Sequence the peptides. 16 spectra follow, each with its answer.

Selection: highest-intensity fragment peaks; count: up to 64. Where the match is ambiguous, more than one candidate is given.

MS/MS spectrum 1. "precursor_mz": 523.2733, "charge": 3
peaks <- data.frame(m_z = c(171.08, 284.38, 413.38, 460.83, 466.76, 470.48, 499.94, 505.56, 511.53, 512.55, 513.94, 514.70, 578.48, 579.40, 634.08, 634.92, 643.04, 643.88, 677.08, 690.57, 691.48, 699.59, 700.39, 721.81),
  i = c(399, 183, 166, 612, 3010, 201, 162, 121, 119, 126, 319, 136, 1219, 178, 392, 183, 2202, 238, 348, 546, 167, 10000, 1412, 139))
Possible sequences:
* AVLETDEHVNTLAR [90%]
Elemental formula: C66H110N20O24; Calculated mass: 1566.8002 Da; Stretches of unproven order: A1-V2, T5-D6, E7-R14
Matched peaks:
- b2, 171.08
- y12(3+), 466.76
- y8(2+), 470.48
- y10(2+), 578.48
- y11-H2O(2+), 634.08
- y11(2+), 643.04
- y12-H2O(2+), 690.57
- y12(2+), 699.59

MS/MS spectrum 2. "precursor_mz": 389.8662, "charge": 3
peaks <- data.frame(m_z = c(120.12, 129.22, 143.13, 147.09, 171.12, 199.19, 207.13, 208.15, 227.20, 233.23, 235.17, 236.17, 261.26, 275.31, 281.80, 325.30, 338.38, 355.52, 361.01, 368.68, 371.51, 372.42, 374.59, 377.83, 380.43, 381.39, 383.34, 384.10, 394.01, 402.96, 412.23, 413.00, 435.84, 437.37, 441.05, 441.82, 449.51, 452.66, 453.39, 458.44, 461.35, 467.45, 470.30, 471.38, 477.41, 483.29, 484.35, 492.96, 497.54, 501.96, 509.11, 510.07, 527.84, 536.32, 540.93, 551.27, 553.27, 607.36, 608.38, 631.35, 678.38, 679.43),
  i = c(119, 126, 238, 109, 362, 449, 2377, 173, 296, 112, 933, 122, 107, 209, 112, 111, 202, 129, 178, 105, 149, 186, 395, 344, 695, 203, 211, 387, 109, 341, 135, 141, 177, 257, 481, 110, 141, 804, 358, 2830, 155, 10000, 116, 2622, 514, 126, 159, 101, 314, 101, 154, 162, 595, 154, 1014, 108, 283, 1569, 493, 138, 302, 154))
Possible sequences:
* SFEELTGEKK [98%]
Elemental formula: C51H82N12O19; Calculated mass: 1166.5819 Da; Stretches of unproven order: L5-E8
Matched peaks:
- a2, 207.13
- b2, 235.17
- y2, 275.31
- y6(2+), 338.38
- y7(2+), 402.96
- y8-H2O(2+), 458.44
- y8(2+), 467.45
- y9(2+), 540.93

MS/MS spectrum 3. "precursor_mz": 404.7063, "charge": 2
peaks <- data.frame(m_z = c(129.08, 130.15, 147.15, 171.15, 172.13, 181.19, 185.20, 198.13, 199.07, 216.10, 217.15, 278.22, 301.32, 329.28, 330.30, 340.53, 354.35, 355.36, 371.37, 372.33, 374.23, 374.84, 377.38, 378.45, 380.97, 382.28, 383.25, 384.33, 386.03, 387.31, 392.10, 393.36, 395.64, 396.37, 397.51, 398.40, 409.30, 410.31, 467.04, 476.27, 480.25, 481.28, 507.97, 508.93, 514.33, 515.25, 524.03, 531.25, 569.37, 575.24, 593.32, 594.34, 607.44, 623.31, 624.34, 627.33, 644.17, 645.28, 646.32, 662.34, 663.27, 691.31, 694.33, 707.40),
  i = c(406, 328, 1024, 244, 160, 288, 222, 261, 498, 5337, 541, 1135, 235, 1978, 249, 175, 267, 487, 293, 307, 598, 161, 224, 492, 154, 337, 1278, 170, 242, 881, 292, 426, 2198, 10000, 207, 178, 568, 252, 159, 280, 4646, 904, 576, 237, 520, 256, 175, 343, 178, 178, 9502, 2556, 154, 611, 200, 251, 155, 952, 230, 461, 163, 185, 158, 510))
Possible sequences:
* TNLAMMK [99%]
Elemental formula: C33H61N9O10S2; Calculated mass: 807.3983 Da; Stretches of unproven order: none
Matched peaks:
- y1, 147.15
- b2-H2O, 198.13
- b2-NH3, 199.07
- b2, 216.10
- y2, 278.22
- a3, 301.32
- b3, 329.28
- b4-H2O, 382.28
- b4-NH3, 383.25
- b4-NH3+i, 384.33
- parent-H2O(2+), 395.64
- y3, 409.30
- y4, 480.25
- y4+i, 481.28
- b5-NH3, 514.33
- b5, 531.25
- y5, 593.32
- y5+i, 594.34
- b6-NH3, 645.28
- b6-NH3+i, 646.32
- b6, 662.34
- b6+i, 663.27
- y6, 707.40

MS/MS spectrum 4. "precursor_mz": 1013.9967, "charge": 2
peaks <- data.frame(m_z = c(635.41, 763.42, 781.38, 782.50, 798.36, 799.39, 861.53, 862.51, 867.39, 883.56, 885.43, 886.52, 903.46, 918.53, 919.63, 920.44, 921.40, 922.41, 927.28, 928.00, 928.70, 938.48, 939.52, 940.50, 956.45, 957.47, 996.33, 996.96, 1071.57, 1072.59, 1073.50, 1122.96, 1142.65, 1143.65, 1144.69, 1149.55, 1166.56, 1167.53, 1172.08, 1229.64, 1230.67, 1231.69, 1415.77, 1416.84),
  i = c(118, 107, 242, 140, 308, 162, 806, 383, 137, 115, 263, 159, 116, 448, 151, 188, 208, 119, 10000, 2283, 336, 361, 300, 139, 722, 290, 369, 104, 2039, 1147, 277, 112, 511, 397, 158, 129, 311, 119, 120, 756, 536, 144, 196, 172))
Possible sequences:
* SSPPENWSAPLPEFIEAR [90%]
Elemental formula: C92H135N23O29; Calculated mass: 2025.9796 Da; Stretches of unproven order: P3-W7, P10-L11, P12-E13, F14-R18
Matched peaks:
- y5, 635.41
- b7-NH3, 781.38
- b7-NH3+i, 782.50
- b7, 798.36
- b7+i, 799.39
- y7, 861.53
- y7+i, 862.51
- b8, 885.43
- b8+i, 886.52
- y16(2+), 927.28
- b9-H2O, 938.48
- b9, 956.45
- y9, 1071.57
- y9+i, 1072.59
- y10, 1142.65
- y10+i, 1143.65
- b11, 1166.56
- b11+i, 1167.53
- y11, 1229.64
- y11+i, 1230.67

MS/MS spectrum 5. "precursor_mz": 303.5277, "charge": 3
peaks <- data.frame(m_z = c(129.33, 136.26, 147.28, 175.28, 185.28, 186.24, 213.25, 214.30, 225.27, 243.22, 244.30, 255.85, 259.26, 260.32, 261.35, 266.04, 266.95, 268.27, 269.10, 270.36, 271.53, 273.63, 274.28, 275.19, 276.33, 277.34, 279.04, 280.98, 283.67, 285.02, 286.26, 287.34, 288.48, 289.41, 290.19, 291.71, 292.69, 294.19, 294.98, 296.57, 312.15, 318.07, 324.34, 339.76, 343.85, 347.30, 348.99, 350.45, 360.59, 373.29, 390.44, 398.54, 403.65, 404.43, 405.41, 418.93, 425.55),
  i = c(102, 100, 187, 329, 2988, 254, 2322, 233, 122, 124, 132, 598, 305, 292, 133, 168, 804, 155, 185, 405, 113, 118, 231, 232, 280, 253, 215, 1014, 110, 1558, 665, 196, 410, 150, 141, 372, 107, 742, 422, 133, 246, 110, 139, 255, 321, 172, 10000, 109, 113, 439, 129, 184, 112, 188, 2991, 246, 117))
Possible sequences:
* VIVSHVVR [99%]
Elemental formula: C41H73N13O10; Calculated mass: 907.5603 Da; Stretches of unproven order: S4-H5
Matched peaks:
- y1, 175.28
- a2, 185.28
- b2, 213.25
- y2, 274.28
- b3, 312.15
- y6(2+), 348.99
- y3, 373.29
- y7(2+), 405.41

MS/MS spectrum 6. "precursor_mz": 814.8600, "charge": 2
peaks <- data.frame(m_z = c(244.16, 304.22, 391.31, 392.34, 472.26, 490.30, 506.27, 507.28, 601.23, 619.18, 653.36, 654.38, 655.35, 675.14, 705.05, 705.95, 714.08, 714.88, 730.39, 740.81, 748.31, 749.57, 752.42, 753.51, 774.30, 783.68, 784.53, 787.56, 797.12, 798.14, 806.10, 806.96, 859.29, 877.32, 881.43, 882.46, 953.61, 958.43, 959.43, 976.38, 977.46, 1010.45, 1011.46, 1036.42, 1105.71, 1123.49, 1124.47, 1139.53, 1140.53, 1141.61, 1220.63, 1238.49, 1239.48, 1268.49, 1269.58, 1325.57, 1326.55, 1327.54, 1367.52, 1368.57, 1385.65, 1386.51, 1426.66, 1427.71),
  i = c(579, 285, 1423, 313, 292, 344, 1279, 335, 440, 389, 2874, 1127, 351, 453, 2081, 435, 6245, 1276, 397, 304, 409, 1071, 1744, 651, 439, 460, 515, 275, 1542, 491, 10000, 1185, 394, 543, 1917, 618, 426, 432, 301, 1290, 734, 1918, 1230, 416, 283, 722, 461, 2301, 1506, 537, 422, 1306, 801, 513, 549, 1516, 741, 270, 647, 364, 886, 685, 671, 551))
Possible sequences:
* MATGEEEEVFDFPK [99%]
Elemental formula: C72H105N15O26S; Calculated mass: 1627.7076 Da; Stretches of unproven order: P13-K14
Matched peaks:
- y2, 244.16
- b3, 304.22
- y3, 391.31
- y3+i, 392.34
- b5-H2O, 472.26
- b5, 490.30
- y4, 506.27
- y4+i, 507.28
- b6-H2O, 601.23
- b6, 619.18
- y5, 653.36
- y5+i, 654.38
- y12-H2O(2+), 705.05
- y12(2+), 714.08
- b7-H2O, 730.39
- b7, 748.31
- y13(2+), 749.57
- y6, 752.42
- y6+i, 753.51
- parent-H2O(2+), 806.10
- b8-H2O, 859.29
- b8, 877.32
- y7, 881.43
- y7+i, 882.46
- b9-H2O, 958.43
- b9-H2O+i, 959.43
- b9, 976.38
- b9+i, 977.46
- y8, 1010.45
- y8+i, 1011.46
- b10, 1123.49
- b10+i, 1124.47
- y9, 1139.53
- y9+i, 1140.53
- b11-H2O, 1220.63
- b11, 1238.49
- b11+i, 1239.48
- y10, 1268.49
- y11, 1325.57
- y11+i, 1326.55
- b12-H2O, 1367.52
- b12, 1385.65
- b12+i, 1386.51
- y12, 1426.66
- y12+i, 1427.71

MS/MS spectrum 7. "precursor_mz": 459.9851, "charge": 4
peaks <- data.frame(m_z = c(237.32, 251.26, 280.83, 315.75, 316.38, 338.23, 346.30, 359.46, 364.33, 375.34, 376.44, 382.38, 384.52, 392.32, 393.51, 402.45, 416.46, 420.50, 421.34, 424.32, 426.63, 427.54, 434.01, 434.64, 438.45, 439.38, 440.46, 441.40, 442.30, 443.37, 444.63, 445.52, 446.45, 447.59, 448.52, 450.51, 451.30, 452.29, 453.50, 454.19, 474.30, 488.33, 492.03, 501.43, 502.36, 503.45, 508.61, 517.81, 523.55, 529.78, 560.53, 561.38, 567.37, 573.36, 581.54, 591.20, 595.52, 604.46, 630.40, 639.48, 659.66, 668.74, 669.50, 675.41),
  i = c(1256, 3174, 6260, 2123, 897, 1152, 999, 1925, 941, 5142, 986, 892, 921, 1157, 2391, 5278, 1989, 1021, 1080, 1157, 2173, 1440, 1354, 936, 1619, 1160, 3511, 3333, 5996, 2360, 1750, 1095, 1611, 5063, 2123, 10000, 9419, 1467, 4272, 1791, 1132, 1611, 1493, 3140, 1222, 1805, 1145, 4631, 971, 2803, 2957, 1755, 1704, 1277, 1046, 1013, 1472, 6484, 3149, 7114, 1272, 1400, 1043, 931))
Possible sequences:
* HLIHESDSDKDGKLSR [99%]
Elemental formula: C76H125N25O28; Calculated mass: 1835.9126 Da; Protein: Reticulocalbin-3 (CGI_10008850, K1PH89); Stretches of unproven order: H1-L2, D7-D9, L14-R16
Matched peaks:
- b2, 251.26
- y5(2+), 280.83
- b3-H2O, 346.30
- b6(2+), 359.46
- b3, 364.33
- y3, 375.34
- y3+i, 376.44
- y7(2+), 402.45
- b4, 501.43
- b4+i, 502.36
- y4, 503.45
- b9(2+), 517.81
- y5, 560.53
- y11(2+), 604.46
- b5, 630.40
- b11(2+), 639.48
- y6, 675.41

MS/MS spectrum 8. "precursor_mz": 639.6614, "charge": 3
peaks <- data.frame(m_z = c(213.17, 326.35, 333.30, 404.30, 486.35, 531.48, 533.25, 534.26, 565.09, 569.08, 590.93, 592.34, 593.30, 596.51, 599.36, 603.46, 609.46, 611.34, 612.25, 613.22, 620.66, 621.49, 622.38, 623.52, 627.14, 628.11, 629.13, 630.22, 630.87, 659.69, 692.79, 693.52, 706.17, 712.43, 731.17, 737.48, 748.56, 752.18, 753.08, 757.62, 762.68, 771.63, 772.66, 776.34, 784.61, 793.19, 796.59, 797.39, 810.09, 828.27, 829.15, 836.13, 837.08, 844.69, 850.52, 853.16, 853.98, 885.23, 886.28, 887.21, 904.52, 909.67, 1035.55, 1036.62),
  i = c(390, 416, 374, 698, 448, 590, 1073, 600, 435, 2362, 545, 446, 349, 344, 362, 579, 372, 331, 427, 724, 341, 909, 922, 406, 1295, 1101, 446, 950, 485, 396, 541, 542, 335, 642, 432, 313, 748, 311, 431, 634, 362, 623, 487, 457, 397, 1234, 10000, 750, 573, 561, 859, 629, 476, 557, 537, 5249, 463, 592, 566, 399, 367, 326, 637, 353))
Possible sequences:
* GIQNPVQLYEEIEASAR [90%]
Elemental formula: C83H133N23O29; Calculated mass: 1915.9640 Da; Stretches of unproven order: G1-Q3, P5-V6, E10-I12, S15-R17
Matched peaks:
- y3, 333.30
- y4, 404.30
- y5, 533.25
- y10(2+), 590.93
- b6-NH3, 592.34
- b6, 609.46
- b11-H2O(2+), 627.14
- b7, 737.48
- y13(2+), 753.08
- b14(2+), 793.19
- y14(2+), 810.09
- b8, 850.52
- y8, 904.52

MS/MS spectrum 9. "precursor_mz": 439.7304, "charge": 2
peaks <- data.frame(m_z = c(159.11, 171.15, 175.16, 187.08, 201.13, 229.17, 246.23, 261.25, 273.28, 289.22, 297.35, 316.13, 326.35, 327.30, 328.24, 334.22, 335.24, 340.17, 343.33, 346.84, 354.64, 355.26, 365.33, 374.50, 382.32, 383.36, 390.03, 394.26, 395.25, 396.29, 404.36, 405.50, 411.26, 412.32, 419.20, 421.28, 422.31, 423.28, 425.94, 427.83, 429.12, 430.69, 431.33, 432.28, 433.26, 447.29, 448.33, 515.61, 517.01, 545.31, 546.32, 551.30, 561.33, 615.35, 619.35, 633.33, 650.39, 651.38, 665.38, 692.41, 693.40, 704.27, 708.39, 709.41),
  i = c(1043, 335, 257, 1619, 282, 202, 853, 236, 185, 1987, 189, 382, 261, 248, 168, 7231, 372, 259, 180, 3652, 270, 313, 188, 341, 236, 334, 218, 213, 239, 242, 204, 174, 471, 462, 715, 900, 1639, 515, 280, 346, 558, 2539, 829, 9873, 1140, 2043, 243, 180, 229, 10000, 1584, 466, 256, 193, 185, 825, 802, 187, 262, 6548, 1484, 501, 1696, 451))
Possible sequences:
* DAFIWAR [99%]
Elemental formula: C42H59N11O10; Calculated mass: 877.4446 Da; Stretches of unproven order: D1-A2
Matched peaks:
- y1, 175.16
- b2, 187.08
- y2-NH3, 229.17
- y2, 246.23
- b3-H2O, 316.13
- b3, 334.22
- y5(2+), 346.84
- parent-H2O(2+), 430.69
- y3, 432.28
- y3+i, 433.26
- b4, 447.29
- b4+i, 448.33
- y4, 545.31
- y4+i, 546.32
- b5-H2O, 615.35
- b5, 633.33
- y5, 692.41
- y5+i, 693.40
- b6, 704.27

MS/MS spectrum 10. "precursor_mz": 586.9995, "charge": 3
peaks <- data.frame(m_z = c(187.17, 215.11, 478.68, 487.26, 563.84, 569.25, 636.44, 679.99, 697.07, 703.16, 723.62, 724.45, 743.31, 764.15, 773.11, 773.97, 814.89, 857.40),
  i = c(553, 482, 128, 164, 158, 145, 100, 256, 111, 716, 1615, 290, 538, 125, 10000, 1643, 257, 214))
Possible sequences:
* TIVSSTGALSLEKVPEK [90%]
Elemental formula: C77H135N19O27; Calculated mass: 1757.9775 Da; Stretches of unproven order: T1-I2, S5-K17
Matched peaks:
- b2, 215.11
- y13(2+), 679.99
- y14(2+), 723.62
- y15(2+), 773.11

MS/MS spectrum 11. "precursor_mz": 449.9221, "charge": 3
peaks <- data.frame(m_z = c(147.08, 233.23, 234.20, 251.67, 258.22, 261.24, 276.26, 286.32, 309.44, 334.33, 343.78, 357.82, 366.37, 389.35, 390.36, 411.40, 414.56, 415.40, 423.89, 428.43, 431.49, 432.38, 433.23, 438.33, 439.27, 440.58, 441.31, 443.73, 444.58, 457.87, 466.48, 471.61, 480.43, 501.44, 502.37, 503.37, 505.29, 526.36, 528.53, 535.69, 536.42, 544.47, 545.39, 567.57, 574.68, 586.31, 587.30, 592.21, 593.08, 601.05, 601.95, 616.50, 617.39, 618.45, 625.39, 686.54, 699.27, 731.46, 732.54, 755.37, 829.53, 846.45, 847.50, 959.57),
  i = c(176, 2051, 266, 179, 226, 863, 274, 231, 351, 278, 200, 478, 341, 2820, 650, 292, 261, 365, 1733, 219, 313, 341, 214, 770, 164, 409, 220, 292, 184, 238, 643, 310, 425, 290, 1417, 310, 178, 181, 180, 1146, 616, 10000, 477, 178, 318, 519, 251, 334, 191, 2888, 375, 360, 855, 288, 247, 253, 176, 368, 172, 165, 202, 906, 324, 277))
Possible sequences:
* FIKLDNDLLEK [98%]
Elemental formula: C62H102N14O19; Calculated mass: 1346.7446 Da; Stretches of unproven order: K3-L9, E10-K11
Matched peaks:
- a2, 233.23
- y2-H2O, 258.22
- b2, 261.24
- y2, 276.26
- b3 or y3, 389.35
- y7(2+) or b7(2+), 423.89
- y4 or b4, 502.37
- y9-H2O(2+) or y9-NH3(2+), 535.69
- y9(2+), 544.47
- y10(2+), 601.05
- y5 or b5, 617.39
- y7 or b7, 846.45

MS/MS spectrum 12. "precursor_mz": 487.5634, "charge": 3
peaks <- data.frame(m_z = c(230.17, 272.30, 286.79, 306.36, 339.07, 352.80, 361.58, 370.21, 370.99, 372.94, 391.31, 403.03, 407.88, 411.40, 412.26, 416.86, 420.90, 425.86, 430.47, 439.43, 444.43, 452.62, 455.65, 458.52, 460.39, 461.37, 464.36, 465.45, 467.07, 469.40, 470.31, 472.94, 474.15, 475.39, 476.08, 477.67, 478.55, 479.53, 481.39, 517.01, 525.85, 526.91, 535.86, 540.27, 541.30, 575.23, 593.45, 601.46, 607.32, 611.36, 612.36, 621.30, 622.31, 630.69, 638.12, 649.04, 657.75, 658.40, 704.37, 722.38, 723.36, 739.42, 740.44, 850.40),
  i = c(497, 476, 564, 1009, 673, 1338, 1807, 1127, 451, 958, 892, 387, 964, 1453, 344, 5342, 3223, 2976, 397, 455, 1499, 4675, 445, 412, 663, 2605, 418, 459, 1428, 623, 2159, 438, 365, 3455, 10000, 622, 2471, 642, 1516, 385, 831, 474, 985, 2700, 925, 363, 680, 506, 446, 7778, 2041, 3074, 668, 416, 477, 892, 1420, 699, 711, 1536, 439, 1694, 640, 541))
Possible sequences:
* KMMTETQAEYTK [99%]
Elemental formula: C61H101N15O22S2; Calculated mass: 1459.6687 Da; Stretches of unproven order: K1-M2, T4-E5, T11-K12
Matched peaks:
- y2-H2O, 230.17
- y5(2+), 306.36
- b6-H2O(2+), 352.80
- y6(2+), 370.21
- b3, 391.31
- y3, 411.40
- y3+i, 412.26
- b7-H2O(2+), 416.86
- y7(2+), 420.90
- b7(2+), 425.86
- b8(2+), 461.37
- b9(2+), 525.85
- y9(2+), 535.86
- y4, 540.27
- y4+i, 541.30
- y10(2+), 601.46
- b10(2+), 607.32
- y5, 611.36
- y5+i, 612.36
- b5, 621.30
- b5+i, 622.31
- b11-H2O(2+), 649.04
- b11(2+) or y11-H2O(2+), 657.75
- b6-H2O, 704.37
- b6, 722.38
- b6+i, 723.36
- y6, 739.42
- y6+i, 740.44
- b7, 850.40

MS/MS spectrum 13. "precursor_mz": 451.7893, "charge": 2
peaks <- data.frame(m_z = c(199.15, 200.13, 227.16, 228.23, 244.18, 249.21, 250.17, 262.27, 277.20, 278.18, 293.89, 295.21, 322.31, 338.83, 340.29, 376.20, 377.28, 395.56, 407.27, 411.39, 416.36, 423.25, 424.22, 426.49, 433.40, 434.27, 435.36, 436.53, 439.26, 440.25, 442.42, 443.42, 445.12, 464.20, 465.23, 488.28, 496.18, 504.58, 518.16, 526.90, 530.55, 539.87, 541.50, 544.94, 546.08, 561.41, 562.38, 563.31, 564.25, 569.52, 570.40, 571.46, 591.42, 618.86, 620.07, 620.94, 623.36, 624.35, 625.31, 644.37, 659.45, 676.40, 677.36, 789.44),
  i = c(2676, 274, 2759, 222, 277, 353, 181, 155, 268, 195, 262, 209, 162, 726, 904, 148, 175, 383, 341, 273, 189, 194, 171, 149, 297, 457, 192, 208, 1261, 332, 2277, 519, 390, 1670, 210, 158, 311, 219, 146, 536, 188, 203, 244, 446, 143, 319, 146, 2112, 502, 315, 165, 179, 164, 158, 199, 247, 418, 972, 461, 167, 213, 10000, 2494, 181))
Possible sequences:
* LIIVGYPK [99%]
Elemental formula: C45H75N9O10; Calculated mass: 901.5637 Da; Stretches of unproven order: P7-K8
Matched peaks:
- a2, 199.15
- b2, 227.16
- y2, 244.18
- b3, 340.29
- y3, 407.27
- b4, 439.26
- b4+i, 440.25
- y4, 464.20
- y4+i, 465.23
- y5, 563.31
- y5+i, 564.25
- b6, 659.45
- y6, 676.40
- y6+i, 677.36

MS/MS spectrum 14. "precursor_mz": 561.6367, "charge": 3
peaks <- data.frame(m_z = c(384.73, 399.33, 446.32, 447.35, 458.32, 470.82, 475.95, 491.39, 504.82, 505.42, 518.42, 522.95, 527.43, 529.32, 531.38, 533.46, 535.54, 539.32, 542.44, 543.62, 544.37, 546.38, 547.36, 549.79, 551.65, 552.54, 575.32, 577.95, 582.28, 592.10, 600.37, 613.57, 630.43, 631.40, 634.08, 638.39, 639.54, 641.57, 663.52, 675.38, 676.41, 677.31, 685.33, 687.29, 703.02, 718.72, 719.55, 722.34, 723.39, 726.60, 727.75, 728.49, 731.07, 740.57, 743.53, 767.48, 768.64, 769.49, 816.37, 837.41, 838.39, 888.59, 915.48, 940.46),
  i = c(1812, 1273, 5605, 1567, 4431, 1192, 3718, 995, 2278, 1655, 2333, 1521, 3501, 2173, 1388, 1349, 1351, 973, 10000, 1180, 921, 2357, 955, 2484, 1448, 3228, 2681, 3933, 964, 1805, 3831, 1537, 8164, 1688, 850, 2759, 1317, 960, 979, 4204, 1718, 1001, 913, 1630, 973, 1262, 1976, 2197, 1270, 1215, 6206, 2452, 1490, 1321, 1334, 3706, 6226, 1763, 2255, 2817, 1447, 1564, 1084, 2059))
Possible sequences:
* DLTQAAPNELGDIVVK [90%]
Elemental formula: C73H123N19O26; Calculated mass: 1681.8887 Da; Stretches of unproven order: D1-L2, T3-A5, P7-E9, G11-K16
Matched peaks:
- b4 or y4, 458.32
- b9(2+), 470.82
- b10(2+), 527.43
- b5, 529.32
- y10(2+), 542.44
- y11(2+), 577.95
- b6, 600.37
- y12(2+) or b12(2+), 613.57
- y6, 630.43
- y6+i, 631.40
- y14(2+), 727.75
- y7, 743.53
- b9, 940.46

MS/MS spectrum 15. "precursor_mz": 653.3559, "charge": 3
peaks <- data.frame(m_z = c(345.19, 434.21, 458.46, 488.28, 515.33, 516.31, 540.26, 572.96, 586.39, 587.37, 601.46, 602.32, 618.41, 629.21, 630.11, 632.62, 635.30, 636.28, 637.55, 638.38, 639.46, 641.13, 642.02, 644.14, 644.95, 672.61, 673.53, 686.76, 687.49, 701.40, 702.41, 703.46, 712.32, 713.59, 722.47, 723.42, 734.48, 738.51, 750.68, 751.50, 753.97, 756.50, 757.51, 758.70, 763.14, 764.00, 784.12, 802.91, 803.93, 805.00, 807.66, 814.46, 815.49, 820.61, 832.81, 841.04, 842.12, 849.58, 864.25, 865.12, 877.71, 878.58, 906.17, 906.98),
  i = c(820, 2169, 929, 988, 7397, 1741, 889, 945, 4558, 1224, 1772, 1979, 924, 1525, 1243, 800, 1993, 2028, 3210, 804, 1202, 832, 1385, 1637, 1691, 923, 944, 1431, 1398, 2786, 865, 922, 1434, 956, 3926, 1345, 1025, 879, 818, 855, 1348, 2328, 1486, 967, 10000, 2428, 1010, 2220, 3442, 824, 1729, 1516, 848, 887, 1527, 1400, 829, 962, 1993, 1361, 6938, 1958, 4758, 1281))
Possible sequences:
* FGGGDPAVLKEMVAAGLLGR [99%]
Elemental formula: C87H144N24O25S; Calculated mass: 1957.0455 Da; Stretches of unproven order: P6-A7, K10-M12, V13-A14, G16-L17, G19-R20
Matched peaks:
- y3, 345.19
- b5, 434.21
- y5, 515.33
- y5+i, 516.31
- y11(2+), 572.96
- y6, 586.39
- y6+i, 587.37
- b7, 602.32
- y7-H2O, 639.46
- b8, 701.40
- b8+i, 702.41
- b15(2+), 722.47
- y8-H2O, 738.51
- y8, 756.50
- y8+i, 757.51
- y15(2+), 763.14
- b17(2+), 807.66
- b9, 814.46
- b9+i, 815.49
- y16(2+), 820.61
- b18(2+), 864.25
- y18(2+), 877.71
- y19(2+), 906.17

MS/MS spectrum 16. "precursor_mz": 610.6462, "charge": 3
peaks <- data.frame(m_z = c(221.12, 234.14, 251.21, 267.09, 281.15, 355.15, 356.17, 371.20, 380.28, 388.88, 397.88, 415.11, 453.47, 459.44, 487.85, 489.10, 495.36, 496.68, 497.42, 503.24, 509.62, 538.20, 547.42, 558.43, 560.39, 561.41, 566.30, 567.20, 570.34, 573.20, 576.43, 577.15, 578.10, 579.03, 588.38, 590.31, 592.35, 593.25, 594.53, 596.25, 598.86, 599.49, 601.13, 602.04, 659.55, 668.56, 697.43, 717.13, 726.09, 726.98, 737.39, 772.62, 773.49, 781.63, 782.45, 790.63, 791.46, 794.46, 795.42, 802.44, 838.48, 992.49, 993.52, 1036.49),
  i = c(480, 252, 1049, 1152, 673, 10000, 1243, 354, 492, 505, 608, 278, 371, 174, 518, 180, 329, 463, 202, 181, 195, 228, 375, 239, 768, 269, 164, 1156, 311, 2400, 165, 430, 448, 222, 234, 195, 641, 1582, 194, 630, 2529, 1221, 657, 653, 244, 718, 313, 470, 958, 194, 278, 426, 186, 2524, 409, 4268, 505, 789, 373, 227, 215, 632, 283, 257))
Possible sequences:
* LHEDNKTPTPHGSLQR [99%]
Elemental formula: C77H124N26O26; Calculated mass: 1828.9180 Da; Stretches of unproven order: N5-K6, P8-T9, G12-R16
Matched peaks:
- b2, 251.21
- b3, 380.28
- b4, 495.36
- y10(2+), 547.42
- y5, 560.39
- y5+i, 561.41
- b10(2+) or y15-H2O(3+), 567.20
- y15(3+), 573.20
- b5-NH3, 592.35
- y12(2+), 668.56
- y6, 697.43
- y13(2+), 726.09
- b6, 737.39
- y14-H2O(2+), 781.63
- y14(2+), 790.63
- y7, 794.46
- y7+i, 795.42
- b7, 838.48
- y9, 992.49
- y9+i, 993.52
- b9, 1036.49

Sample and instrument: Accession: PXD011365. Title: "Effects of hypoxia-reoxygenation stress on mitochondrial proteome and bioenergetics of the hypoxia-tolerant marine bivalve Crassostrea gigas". Material from Magallana gigas was analysed. Conditions of this sample: material: gill mitochondria; extract: phosphoprotein-enriched mitochondrial proteins. The protease used was trypsin. The fragment scans are low resolution (about ±0.5 m/z).